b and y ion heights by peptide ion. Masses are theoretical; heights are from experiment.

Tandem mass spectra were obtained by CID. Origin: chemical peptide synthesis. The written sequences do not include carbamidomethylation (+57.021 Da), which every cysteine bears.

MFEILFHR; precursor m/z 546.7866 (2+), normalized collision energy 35
175.119	8	y1
279.116	35	b2
286.669	1	y4^2
312.178	22	y2
343.211	3	y5^2
408.159	75	b3
459.246	86	y3
481.266	42	y7^2
521.243	25	b4
572.330	99	y4
634.327	11	b5
685.414	66	y5
781.395	5	b6
814.457	100	y6
918.454	13	b7
961.525	19	y7

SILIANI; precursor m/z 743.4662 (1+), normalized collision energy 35
246.145	3	y2
314.207	28	b3
317.182	5	y3
427.292	47	b4
430.266	24	y4
498.329	75	b5
543.350	33	y5
612.372	100	b6
656.434	3	y6

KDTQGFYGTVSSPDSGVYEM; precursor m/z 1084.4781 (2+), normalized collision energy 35
442.164	9	y3
473.235	2	b4
530.257	1	b5
541.233	2	y4
549.267	1	b10^2
598.254	3	y5
677.325	20	b6
685.286	7	y6
785.855	1	b15^2
800.313	2	y7
814.365	2	b16^2
840.389	29	b7
863.900	5	b17^2
897.410	100	b8
945.431	17	b18^2
984.398	42	y9
998.458	23	b9
1009.953	48	b19^2
1071.430	34	y10
1097.526	52	b10
1170.498	17	y11
1184.558	41	b11
1271.546	78	y12
1328.568	22	y13
1368.643	1	b13
1483.670	13	b14
1491.631	17	y14
1570.702	8	b15
1627.724	2	b16
1638.699	1	y15
1695.721	4	y16
1726.792	28	b17
1889.855	4	b18

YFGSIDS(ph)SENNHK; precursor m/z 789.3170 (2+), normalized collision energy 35
284.172	5	y2
311.139	15	b2
364.670	1	y6^2
368.160	12	b3
398.215	4	y3
448.169	2	y7^2
455.193	11	b4
505.682	2	y8^2
512.258	17	y4
562.224	6	y9^2
568.277	16	b5
605.740	19	y10^2
634.251	100	y11^2
641.300	11	y5
683.304	57	b6
707.785	15	y12^2
716.264	13	b12^2
728.332	1	y6
850.302	1	b7
895.331	45	y7
937.334	2	b8
1010.357	39	y8
1066.376	3	b9
1123.442	10	y9
1180.419	4	b10
1210.474	4	y10
1267.495	15	y11
1294.462	3	b11
1414.563	2	y12
1431.521	5	b12

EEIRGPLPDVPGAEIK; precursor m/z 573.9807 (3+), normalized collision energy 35
260.197	5	y2
307.679	29	y6^2
357.213	3	y7^2
389.239	15	y3
398.222	2	b7^2
446.748	2	b8^2
460.277	1	y4
463.253	100	y9^2
504.261	3	b9^2
517.298	7	y5
528.278	1	b4
553.796	19	b10^2
568.322	18	y11^2
596.832	2	y12^2
614.351	65	y6
674.883	6	y13^2
713.419	4	y7
731.425	8	y14^2
787.415	1	b15^2
795.436	8	b7
828.446	5	y8
925.499	24	y9
1106.584	2	b10